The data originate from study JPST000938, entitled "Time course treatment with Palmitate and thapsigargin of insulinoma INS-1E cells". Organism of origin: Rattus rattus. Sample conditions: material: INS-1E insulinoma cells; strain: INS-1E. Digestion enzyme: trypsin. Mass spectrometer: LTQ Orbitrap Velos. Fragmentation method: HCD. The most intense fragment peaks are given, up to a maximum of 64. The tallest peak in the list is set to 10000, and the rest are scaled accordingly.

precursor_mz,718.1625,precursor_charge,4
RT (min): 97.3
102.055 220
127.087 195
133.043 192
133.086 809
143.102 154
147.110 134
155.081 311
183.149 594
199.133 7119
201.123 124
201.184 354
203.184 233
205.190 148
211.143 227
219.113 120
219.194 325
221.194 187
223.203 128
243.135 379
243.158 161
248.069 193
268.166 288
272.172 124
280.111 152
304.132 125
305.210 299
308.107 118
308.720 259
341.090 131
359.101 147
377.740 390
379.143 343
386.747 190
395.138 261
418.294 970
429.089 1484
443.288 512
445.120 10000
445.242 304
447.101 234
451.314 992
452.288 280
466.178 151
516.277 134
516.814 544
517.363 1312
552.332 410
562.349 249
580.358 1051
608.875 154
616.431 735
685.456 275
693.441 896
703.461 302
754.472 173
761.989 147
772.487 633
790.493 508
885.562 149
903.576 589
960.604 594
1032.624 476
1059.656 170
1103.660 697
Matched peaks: 102.055 is immonium E | 133.043 is immonium C(cam) | 268.166 is internal-GPI | 305.210 is whole tag | 379.143 is internal-C[+57.0215]FA | 395.138 is internal-SC[+57.0215]F | 418.294 is b1 | 443.288 is y5-H2O^2 | 451.314 is y1 | 452.288 is y5^2 | 466.178 is internal-SC[+57.0215]FA | 517.363 is b2 | 562.349 is y2-H2O | 580.358 is y2 | 616.431 is b3 | 685.456 is b4-H2O | 693.441 is y3 | 703.461 is b4 | 772.487 is b5-H2O | 790.493 is b5 | 885.562 is b6-H2O | 903.576 is b6 | 960.604 is y6 | 1032.624 is b7 | 1059.656 is y7 | 1103.660 is b8
Proposed peptides:
- [+304.2054]-LVVSSLEALESC[+57.0215]FAVGPIIEK[+304.2054] - 99%
Calculated monoisotopic mass: 2868.6132 Da; Matched intensity: 33%; Bond coverage: 14 of 20; Measured neutral mass: 2868.621 Da; Order taken from the database: L9-A14, P17-I18